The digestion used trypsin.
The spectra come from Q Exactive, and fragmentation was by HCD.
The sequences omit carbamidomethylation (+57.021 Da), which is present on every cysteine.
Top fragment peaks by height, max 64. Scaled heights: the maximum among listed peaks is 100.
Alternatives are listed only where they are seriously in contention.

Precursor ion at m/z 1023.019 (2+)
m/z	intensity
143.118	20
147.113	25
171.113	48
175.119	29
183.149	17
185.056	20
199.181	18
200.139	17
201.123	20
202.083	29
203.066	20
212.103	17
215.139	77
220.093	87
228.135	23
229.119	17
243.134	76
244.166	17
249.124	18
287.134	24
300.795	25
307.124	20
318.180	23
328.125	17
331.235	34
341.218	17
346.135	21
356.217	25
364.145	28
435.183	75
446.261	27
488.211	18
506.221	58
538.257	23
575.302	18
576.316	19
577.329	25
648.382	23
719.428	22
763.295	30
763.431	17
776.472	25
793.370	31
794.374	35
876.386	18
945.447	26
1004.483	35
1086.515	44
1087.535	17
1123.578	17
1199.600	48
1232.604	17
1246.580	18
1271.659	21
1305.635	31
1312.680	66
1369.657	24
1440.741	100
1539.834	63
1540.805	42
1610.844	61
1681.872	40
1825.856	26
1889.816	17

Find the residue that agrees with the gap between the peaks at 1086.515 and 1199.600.
The gap amounts to 113.085; the matching residue is leucine or isoleucine (L/I) at residue mass 113.084.

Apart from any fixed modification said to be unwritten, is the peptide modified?
No, none.

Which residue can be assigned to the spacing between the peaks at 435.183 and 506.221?
The separation is 71.038, consistent with alanine (A) at residue mass 71.037.

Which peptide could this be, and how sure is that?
{"VAFTGSTEVGHLIQVAAGSSN": "confident, 99%"}

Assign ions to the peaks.
143.118 is a2 | 171.113 is b2 | 200.139 is internal-QV-28 | 201.123 is internal-EV-28 | 202.083 is y2-18 | 203.066 is y2-17 | 220.093 is y2 | 228.135 is internal-QV | 229.119 is internal-EV | 249.124 is internal-FT | 287.134 is internal-AAGS | 307.124 is y3 | 318.180 is b3 | 341.218 is internal-IQV | 346.135 is y4-18 | 364.145 is y4 | 435.183 is y5 | 488.211 is y6-18 | 506.221 is y6 | 793.370 is b8 | 1086.515 is b11 | 1199.600 is b12 | 1312.680 is b13 | 1440.741 is b14 | 1610.844 is b16 | 1681.872 is b17

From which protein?
Aldehyde dehydrogenase, mitochondrial (Aldh2, P11884), residues 260 to 280.